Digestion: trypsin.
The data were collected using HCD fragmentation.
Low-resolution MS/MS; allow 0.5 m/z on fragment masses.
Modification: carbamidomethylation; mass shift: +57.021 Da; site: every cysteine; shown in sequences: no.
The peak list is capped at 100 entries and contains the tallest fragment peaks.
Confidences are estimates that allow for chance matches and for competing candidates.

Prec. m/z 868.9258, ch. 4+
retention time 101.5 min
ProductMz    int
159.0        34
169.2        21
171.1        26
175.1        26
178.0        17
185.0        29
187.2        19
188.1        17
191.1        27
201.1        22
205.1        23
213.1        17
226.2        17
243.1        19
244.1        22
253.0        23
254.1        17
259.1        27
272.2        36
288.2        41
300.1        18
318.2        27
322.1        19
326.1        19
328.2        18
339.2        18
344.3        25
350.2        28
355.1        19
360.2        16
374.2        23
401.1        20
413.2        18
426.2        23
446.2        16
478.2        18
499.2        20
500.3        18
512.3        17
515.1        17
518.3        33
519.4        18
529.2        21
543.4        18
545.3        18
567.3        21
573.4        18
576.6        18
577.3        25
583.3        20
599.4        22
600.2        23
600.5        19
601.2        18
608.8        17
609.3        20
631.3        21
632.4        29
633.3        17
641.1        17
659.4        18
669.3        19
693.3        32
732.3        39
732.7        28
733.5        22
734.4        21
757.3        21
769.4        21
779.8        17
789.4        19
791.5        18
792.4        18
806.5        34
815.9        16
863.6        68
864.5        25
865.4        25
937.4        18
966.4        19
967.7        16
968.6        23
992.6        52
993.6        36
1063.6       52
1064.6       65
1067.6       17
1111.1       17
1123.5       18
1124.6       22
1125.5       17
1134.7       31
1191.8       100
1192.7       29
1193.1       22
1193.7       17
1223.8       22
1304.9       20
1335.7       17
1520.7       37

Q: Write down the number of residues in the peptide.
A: Its length is 31 residues.

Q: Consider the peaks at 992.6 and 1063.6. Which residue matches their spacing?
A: Between the peaks lies a gap of 71.0, matching alanine (A), for which the residue mass is 71.0.

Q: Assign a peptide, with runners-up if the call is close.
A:
#1 YWSQQIEESTTVVTSQTAEIGAAEMTLTELR [99%]

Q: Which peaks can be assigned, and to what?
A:
- Imm-W, 159.0
- y1, 175.1
- y2, 288.2
- b2, 350.2
- y4, 518.3
- y5, 631.3
- b5, 693.3
- y6, 732.3
- b6-NH3, 789.4
- b6, 806.5
- y7, 863.6
- y7 isotope, 864.5
- y8, 992.6
- y8 isotope, 993.6
- y9, 1063.6
- b8, 1064.6
- y21^2, 1111.1
- y10, 1134.7
- y11, 1191.8
- y11 isotope, 1192.7
- y12, 1304.9
- b11-H2O, 1335.7

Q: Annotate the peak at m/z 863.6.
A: m/z 863.6 is labelled y7, which refers to the last 7 residues (MTLTELR), charge 1+.